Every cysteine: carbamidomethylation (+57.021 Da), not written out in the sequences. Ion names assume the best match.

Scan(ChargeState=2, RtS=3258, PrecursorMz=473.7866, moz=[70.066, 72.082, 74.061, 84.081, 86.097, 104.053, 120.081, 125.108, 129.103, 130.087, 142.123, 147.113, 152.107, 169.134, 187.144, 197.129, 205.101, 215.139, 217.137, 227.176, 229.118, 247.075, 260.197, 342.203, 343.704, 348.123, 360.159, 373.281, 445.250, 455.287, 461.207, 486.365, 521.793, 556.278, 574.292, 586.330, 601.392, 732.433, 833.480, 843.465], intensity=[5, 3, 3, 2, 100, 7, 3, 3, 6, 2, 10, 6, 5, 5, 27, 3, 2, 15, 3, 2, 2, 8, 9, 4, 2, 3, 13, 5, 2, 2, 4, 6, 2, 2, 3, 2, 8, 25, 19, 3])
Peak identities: 147.113 is y1 +K, 260.197 is y2 +L, 373.281 is y3 +L, 486.365 is y4 +L, 601.392 is y5 +D, 732.433 is y6 +M, 833.480 is y7 +T, 215.139 is b2 +LT, 461.207 is b4 +MD, 574.292 is b5 +L, 129.103 is y1-H2O, 130.087 is y1-NH3, 197.129 is b2-H2O, 556.278 is b5-H2O, 187.144 is a2, 227.176 is internal LL, 229.118 is internal DL, 247.075 is internal MD, 342.203 is internal DLL, 348.123 is internal TMD, 360.159 is internal MDL, 455.287 is internal DLLL, 74.061 is immonium T, 84.081 is immonium K-NH3, 86.097 is immonium L/I, 104.053 is immonium M
Peptide: LTMDLLLK
Posterior probability: 0.99
Elemental formula: C43H79N9O12S; Theoretical neutral mass: 945.5569 Da; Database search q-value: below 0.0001; Protein match: Delta-aminolevulinic acid dehydratase (hemB, A0A6L9JMR6); Species: Photorhabdus laumondii; Neutral mass: 945.559 Da

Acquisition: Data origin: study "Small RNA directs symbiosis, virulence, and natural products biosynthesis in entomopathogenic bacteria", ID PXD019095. Species sampled: Photorhabdus laumondii. Protease: trypsin. The instrument in this experiment was Q Exactive.